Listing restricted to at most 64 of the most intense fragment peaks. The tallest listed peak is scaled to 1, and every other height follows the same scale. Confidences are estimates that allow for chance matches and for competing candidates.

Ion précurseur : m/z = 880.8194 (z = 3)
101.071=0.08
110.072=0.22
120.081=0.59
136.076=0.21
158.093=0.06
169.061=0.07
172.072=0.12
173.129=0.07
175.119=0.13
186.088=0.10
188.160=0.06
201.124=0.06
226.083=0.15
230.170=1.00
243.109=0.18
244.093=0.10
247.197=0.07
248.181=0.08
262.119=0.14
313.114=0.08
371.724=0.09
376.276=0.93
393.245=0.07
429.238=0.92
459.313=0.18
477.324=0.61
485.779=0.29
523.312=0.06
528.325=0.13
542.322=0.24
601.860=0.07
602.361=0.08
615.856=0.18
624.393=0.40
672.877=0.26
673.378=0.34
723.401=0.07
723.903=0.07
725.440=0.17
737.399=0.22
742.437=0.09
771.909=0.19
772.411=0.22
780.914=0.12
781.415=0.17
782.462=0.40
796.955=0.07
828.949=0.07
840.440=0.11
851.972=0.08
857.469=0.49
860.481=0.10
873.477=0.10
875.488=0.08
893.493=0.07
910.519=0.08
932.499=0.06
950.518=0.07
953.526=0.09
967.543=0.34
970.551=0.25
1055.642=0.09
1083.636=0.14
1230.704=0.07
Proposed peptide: [TMT6plex]-IRNEDLIFNESLGQGTFTK[TMT6plex]
Est. probability: 99%
Mods: a TMT 6/10/11-plex tag on the N-terminus and a TMT 6/10/11-plex tag on K19
Molecular formula: C112[13C]8H192N28[15N]2O36
Error: +1.5 ppm
Intensity explained: 83%
Backbone bonds with an ion: 15 of 18
From protein: Tyrosine-protein kinase JAK2 (Jak2, Q62120)
Location: 540-558
Marked peaks: 101.071 (immonium Q) | 120.081 (immonium F) | 158.093 (internal-GQ-28) | 173.129 (internal-SL-28) | 186.088 (internal-GQ) | 201.124 (internal-SL) | 226.083 (internal-NE-18) | 230.170 (intact tag) | 243.109 (internal-GQG) | 244.093 (internal-NE) | 262.119 (internal-FN) | 371.724 (b(4)^2) | 376.276 (y(1)) | 429.238 (b(5)^2) | 459.313 (y(2)-18) | 477.324 (y(2)) | 485.779 (b(6)^2) | 542.322 (b(7)^2) | 615.856 (b(8)^2) | 624.393 (y(3)) | 672.877 (b(9)^2) | 673.378 (b(9)^2 isotope) | 725.440 (y(4)) | 737.399 (b(10)^2) | 742.437 (b(4)) | 771.909 (b(11)-18^2) | 772.411 (b(11)-18^2 isotope) | 780.914 (b(11)^2) | 781.415 (b(11)^2 isotope) | 782.462 (y(5)) | 828.949 (b(12)-17^2) | 840.440 (b(5)-17) | 857.469 (b(5)) | 893.493 (y(6)-17) | 910.519 (y(6)) | 950.518 (y(7)-17) | 953.526 (b(6)-17) | 967.543 (y(7)) | 970.551 (b(6)) | 1055.642 (a(7)) | 1083.636 (b(7)) | 1230.704 (b(8))

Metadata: In terms of species, the sample is from Mus musculus. Sample conditions: strain: C57BL/6 background; material: tibialis anterior muscle; health: mixed: healthy and Duchenne muscular dystrophy models; time: 16 weeks of age; multiplexed genotypes: wild type, mdx, mdx52 (3 mice each); fraction: IEF fraction 60. enzyme=trypsin. The spectra come from Q Exactive, and fragmentation was by HCD.